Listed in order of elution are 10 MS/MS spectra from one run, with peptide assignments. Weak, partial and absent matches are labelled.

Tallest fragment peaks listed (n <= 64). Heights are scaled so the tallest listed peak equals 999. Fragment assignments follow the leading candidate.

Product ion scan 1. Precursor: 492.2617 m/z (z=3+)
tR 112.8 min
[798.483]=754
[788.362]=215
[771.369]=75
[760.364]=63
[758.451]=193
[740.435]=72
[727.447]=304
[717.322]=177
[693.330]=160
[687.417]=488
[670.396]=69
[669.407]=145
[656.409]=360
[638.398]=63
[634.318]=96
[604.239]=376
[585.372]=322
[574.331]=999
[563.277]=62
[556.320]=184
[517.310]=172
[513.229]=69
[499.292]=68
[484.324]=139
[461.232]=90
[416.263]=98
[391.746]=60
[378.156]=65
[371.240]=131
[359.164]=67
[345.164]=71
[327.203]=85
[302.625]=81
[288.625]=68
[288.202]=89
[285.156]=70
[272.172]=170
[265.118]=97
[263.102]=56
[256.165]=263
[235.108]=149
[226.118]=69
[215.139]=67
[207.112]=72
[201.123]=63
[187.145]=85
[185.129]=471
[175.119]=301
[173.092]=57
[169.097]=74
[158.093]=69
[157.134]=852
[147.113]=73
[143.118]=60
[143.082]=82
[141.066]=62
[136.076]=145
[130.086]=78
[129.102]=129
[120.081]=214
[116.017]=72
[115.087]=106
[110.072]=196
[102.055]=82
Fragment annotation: 102.055 imm. E; 158.093 y1-NH3; 175.119 y1; 288.202 y2; 302.625 b4++; 359.164 b5++; 416.263 y3; 499.292 y4-H2O; 517.310 y4; 556.320 y5-H2O; 574.331 y5; 604.239 b4; 669.407 y6-H2O; 670.396 y6-NH3; 687.417 y6; 717.322 b5; 740.435 y7-H2O; 758.451 y7; 760.364 a6; 788.362 b6
Plausible peptides: {"K(cm)EQC(cam)LALGTQLR": "55%"}

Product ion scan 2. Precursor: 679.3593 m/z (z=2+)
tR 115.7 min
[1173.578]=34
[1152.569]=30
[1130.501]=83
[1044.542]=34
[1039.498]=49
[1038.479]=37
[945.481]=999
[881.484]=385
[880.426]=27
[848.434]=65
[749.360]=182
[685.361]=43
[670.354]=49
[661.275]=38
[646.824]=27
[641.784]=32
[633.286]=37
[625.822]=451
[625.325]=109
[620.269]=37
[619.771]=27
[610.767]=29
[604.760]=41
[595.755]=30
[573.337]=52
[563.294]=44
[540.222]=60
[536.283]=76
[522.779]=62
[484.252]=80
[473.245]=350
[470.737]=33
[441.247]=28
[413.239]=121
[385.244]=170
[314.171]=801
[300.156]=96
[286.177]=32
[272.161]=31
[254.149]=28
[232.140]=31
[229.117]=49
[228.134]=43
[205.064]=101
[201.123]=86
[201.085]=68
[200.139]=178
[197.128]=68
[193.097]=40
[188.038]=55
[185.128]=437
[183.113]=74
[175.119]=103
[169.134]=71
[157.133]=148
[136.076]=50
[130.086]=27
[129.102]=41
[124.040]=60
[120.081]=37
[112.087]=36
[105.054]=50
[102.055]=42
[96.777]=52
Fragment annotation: nothing assigned
Plausible peptides: unassigned

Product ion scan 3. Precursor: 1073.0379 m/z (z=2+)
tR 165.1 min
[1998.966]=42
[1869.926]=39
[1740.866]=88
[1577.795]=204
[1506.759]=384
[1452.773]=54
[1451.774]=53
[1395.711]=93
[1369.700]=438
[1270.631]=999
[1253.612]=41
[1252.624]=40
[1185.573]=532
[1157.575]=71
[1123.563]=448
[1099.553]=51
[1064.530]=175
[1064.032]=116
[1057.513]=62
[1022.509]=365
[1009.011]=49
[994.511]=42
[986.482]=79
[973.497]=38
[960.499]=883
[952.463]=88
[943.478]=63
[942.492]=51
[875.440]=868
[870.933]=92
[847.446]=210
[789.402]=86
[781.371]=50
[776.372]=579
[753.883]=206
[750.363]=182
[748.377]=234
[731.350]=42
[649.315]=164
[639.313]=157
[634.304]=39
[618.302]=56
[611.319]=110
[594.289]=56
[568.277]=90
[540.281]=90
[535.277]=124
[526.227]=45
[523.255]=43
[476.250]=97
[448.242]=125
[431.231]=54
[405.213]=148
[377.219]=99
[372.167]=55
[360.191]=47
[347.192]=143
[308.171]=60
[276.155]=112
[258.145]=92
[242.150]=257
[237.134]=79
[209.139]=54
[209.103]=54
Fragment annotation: nothing assigned
Plausible peptides: no peptide assigned

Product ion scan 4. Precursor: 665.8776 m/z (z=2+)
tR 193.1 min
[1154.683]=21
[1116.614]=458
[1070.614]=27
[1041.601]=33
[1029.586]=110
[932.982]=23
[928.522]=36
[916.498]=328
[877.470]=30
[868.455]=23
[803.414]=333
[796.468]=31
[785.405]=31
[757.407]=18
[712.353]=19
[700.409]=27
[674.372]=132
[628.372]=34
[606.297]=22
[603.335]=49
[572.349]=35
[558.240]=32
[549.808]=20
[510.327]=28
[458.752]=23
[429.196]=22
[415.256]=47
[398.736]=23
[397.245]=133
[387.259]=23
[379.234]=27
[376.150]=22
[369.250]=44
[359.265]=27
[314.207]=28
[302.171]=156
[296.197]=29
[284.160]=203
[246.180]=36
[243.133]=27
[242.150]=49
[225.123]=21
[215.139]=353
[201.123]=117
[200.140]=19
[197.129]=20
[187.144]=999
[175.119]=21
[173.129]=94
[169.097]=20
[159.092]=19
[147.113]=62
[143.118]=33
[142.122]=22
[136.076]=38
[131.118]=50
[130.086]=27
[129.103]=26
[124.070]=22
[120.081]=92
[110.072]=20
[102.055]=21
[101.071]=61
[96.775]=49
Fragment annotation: 102.055 imm. E; 129.103 y1-H2O; 130.086 y1-NH3; 147.113 y1; 173.129 internal-LS-CO; 187.144 a2; 197.129 b2-H2O; 201.123 internal-LS; 215.139 b2; 225.123 internal-LE-H2O; 243.133 internal-LE; 246.180 y2; 284.160 b3-H2O; 296.197 internal-LSL-H2O; 302.171 b3; 314.207 internal-LSL; 359.265 y3; 387.259 a4; 397.245 b4-H2O; 415.256 b4; 429.196 internal-LEAS(fo); 458.752 y8++; 510.327 b5-H2O; 549.808 y10-H2O++; 603.335 y5; 674.372 y6; 785.405 y7-H2O; 803.414 y7; 916.498 y8; 1029.586 y9; 1116.614 y10
Plausible peptides: {"TLSLLEAS(fo)ELVK": "85%"}
PTMs: formylation on S8
Share of listed intensity explained: 79%
Order taken from the database: T1-L2, S8-E9

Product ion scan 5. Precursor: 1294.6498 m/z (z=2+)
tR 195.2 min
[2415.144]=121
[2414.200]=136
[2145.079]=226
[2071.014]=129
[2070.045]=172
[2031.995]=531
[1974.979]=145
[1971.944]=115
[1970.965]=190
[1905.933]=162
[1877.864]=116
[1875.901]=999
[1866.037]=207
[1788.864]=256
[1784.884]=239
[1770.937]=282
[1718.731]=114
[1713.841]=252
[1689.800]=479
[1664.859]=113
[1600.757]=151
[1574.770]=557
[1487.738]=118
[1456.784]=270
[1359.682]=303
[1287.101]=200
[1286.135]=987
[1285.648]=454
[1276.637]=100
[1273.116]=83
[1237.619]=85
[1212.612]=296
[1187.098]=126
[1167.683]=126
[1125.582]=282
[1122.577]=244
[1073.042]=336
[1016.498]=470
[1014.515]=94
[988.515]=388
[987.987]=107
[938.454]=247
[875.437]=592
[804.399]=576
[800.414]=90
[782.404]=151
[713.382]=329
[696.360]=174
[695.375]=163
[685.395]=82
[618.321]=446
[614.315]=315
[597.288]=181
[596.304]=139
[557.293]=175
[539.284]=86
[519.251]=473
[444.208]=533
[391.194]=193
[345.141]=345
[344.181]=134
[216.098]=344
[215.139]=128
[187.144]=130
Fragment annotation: 216.098 b2; 345.141 b3; 444.208 b4; 539.284 b5-H2O; 557.293 b5; 596.304 b6-H2O; 597.288 b6-NH3; 614.315 b6; 695.375 b7-H2O; 696.360 b7-NH3; 713.382 b7; 782.404 b8-H2O; 800.414 b8; 938.454 y16++; 987.987 y17++; 1014.515 b10; 1016.498 y18++; 1073.042 y19++; 1122.577 y20++; 1187.098 y21++; 1237.619 y22++; 1285.648 p-H2O++; 1286.135 p-NH3++; 1600.757 b15; 1713.841 b16; 1784.884 b17; 1875.901 y16; 1970.965 b18; 1974.979 y17; 2031.995 y18; 2145.079 y19
Plausible peptides: {"NTEVLGVSVDSQFSHLAWIQTSR(me)": "80%"}

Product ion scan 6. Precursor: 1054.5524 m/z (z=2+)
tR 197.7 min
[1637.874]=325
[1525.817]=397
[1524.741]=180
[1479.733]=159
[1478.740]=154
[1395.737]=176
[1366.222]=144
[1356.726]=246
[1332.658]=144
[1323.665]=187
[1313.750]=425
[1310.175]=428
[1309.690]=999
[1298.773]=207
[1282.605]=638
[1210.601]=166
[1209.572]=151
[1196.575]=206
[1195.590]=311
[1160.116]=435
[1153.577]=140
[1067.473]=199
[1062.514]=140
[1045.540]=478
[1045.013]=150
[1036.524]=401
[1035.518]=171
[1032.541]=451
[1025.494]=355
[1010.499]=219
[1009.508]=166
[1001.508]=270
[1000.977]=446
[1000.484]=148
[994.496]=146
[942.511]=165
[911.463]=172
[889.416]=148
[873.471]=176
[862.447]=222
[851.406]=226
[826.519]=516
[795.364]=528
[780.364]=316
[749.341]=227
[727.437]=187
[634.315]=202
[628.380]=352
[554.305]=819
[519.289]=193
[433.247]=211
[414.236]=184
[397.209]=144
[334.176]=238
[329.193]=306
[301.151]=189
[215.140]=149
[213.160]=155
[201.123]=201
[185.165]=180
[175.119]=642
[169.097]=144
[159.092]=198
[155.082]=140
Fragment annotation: 155.082 b2-H2O; 175.119 y1; 301.151 b3; 329.193 y3-H2O; 397.209 b4-NH3; 414.236 b4; 628.380 y6; 727.437 y7; 795.364 b7; 826.519 y8; 1009.508 b9; 1045.540 p-H2O++; 1282.605 b12; 1313.750 y13
Plausible peptides: {"ATQIFPDTLSADVVPALTAR with a sodium ion in place of a proton (+21.982 Da); the site is not settled": "40%"}

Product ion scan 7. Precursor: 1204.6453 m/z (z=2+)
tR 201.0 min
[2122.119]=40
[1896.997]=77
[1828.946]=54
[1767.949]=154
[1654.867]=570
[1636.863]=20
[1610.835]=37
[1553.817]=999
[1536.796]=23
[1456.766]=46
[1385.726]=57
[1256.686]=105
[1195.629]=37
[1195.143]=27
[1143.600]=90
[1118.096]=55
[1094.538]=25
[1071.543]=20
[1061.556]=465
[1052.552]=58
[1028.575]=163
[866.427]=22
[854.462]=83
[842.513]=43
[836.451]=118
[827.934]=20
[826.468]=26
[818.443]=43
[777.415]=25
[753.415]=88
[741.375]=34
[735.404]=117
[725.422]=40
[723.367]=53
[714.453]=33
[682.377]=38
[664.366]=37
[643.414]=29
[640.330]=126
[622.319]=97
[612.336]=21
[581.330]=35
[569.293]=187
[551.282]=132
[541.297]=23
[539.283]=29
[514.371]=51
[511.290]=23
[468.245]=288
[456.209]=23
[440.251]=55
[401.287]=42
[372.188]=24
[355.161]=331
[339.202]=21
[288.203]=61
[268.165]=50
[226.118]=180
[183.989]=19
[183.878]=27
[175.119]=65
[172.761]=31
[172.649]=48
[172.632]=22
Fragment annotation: 175.119 y1; 268.165 b3-H2O; 288.203 y2; 339.202 internal-LPQ; 355.161 internal-PQE; 401.287 y3; 440.251 internal-TLPQ; 468.245 internal-LPQE; 511.290 b5; 514.371 y4; 569.293 internal-PQEIT; 612.336 a6; 622.319 b6-H2O; 640.330 b6; 643.414 y5; 714.453 y6; 725.422 a7; 735.404 b7-H2O; 753.415 b7; 826.468 a8; 836.451 b8-H2O; 854.462 b8; 1195.143 p-H2O++; 2122.119 y19
Plausible peptides: {"ATLPQEITPADLDAEKAELLLR as its M+1 isotope": "80%"}

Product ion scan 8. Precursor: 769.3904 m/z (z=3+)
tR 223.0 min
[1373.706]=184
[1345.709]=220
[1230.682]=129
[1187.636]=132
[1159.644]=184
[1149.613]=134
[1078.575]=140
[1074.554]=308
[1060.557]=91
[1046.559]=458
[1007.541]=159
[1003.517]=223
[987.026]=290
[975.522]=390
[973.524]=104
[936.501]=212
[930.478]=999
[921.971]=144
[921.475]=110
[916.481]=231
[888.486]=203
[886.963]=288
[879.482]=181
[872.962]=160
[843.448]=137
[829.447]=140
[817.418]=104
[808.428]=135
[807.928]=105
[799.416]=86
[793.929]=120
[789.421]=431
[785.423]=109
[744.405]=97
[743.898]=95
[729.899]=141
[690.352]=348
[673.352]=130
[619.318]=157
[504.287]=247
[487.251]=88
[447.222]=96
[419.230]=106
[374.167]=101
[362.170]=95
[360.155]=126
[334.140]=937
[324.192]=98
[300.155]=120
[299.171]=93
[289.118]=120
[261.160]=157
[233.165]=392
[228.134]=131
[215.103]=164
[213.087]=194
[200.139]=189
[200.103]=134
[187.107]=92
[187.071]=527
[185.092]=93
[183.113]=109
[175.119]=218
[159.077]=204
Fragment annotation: 159.077 a2; 175.119 y1; 187.071 b2; 299.171 internal-GQI; 300.155 internal-IDA; 334.140 b3; 419.230 a4; 447.222 b4; 504.287 y4; 785.423 y7-H2O; 886.963 y17++; 921.475 y18-H2O++; 921.971 y18-NH3++; 930.478 y18++; 987.026 y19++; 1003.517 y9-H2O; 1060.557 y20++
Plausible peptides: {"GEFLSPGQIDALGAM(ox)VAESNKR": "30%", "GEFLSP(ox)GQIDALGAMVAESNKR": "10%"}
The fragments leave the site open.

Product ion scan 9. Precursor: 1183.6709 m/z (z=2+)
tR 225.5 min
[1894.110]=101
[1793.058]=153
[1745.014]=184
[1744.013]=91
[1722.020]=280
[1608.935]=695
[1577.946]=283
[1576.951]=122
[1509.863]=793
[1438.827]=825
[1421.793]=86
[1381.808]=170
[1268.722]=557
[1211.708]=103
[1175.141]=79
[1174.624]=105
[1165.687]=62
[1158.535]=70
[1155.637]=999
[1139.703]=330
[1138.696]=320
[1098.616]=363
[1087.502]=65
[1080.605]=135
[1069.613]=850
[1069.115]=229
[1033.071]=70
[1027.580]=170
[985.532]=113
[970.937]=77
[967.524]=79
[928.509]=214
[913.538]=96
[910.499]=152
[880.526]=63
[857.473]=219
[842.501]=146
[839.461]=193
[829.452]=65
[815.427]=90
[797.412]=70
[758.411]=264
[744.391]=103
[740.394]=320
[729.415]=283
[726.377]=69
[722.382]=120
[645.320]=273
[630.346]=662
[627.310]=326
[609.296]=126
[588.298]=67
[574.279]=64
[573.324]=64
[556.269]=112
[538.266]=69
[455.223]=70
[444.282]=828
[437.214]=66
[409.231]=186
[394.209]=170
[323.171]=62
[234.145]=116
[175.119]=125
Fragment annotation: nothing assigned
Plausible peptides: no confident match

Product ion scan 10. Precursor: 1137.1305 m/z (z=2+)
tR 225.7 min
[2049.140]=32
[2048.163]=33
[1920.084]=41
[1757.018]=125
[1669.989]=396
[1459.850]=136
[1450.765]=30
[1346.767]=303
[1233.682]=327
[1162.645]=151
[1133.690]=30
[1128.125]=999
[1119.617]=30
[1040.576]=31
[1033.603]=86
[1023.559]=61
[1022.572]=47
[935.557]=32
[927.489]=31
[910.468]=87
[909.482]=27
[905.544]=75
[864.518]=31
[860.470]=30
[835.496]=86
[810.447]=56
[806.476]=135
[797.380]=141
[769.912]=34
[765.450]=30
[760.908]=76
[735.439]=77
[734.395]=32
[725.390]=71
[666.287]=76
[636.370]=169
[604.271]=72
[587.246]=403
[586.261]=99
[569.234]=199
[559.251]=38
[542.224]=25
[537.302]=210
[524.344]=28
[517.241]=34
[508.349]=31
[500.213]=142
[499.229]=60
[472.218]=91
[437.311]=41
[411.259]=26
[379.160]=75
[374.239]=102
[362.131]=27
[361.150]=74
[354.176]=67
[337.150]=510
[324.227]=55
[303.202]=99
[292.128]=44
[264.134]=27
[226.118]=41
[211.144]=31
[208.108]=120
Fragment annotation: nothing assigned
Plausible peptides: none found

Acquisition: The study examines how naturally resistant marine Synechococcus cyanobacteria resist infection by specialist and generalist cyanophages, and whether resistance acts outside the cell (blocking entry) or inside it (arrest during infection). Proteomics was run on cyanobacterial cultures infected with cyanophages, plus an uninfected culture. Sample conditions: organism: Synechococcus; treatment: cyanophage infection. The proteins were cleaved with trypsin. The mass spectrometer used was Q Exactive, with HCD as the fragmentation method.